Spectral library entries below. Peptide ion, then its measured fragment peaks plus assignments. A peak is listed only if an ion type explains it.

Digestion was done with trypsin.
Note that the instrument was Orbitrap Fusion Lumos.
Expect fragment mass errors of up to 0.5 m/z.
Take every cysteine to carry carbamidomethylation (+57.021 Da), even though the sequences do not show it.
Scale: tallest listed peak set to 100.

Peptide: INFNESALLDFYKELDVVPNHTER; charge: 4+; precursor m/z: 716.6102
377.40 25 y6^2
542.50 5 y4
656.45 7 y5
736.55 5 y6-17
753.54 100 y6
776.54 3 b7
800.78 6 y13^2
852.57 16 y7
889.62 3 b8
911.57 8 y23-18^3
931.79 21 y15^2
951.64 11 y8
957.29 4 b16^2
988.38 27 y16^2
1044.89 21 y17^2
1066.64 16 y9
1080.38 17 y18^2
1123.87 34 y19^2
1179.70 16 y10
1188.39 15 y20^2
1245.44 16 y21^2
1308.73 14 y11
1436.80 5 y12
P(correct): 99%

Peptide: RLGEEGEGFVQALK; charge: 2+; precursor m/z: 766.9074
260.28 19 y2
331.30 19 y3
442.36 10 y4-17
456.36 9 b4
459.32 12 y4
488.38 27 b9^2
538.03 24 b10^2
558.45 15 y5
585.41 9 b5
602.05 26 b11^2
637.55 26 b12^2
771.43 20 b7
828.47 41 b8
931.55 12 y9-17
947.51 24 a9
958.48 9 b9-17
975.52 100 b9
1074.59 98 b10
1185.70 12 b11-17
1202.57 63 b11
1245.68 35 a12 or y12-18
1256.66 10 b12-17
1263.71 11 y12
1273.70 90 b12
1386.73 59 b13
P(correct): 99%

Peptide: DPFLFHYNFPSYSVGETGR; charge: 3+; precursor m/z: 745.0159
360.18 13 b3
462.24 12 y4
519.34 100 y5
526.98 31 y10^2
591.55 21 b9^2 or y11-18^2
618.35 42 y6
674.47 19 b11-18^2 or y17^3
683.48 14 b11^2
705.39 84 y7
729.42 14 a6
757.45 18 b6
807.48 15 y14^2
868.44 47 y8
920.49 34 b7
937.62 24 y16^2
955.49 79 y9
1034.53 70 b8
1052.60 94 y10
1181.59 90 b9
1199.68 15 y11
1347.69 25 b11-18
1365.72 20 b11
P(correct): 99%

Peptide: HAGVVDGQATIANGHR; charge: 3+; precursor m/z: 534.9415
209.15 8 b2
318.73 12 b7^2
334.25 6 y6^2
365.24 20 b4
369.30 10 y3
384.93 9 y7^2
418.42 16 b9^2
420.45 6 y8^2
464.34 30 b5
468.86 16 b10^2
483.34 32 y4
516.55 15 b11-18^2
525.50 34 b11^2
529.18 31 prec-18^3
554.31 100 y5
570.34 14 y11^2
579.34 31 b6
636.38 17 b7
667.39 62 y6
746.39 5 b8-18
751.46 6 y7-17
764.40 52 b8
768.44 91 y7
821.52 9 y8-18
835.40 30 b9
839.51 48 y8
918.48 36 b10-18
936.49 20 b10
P(correct): 99%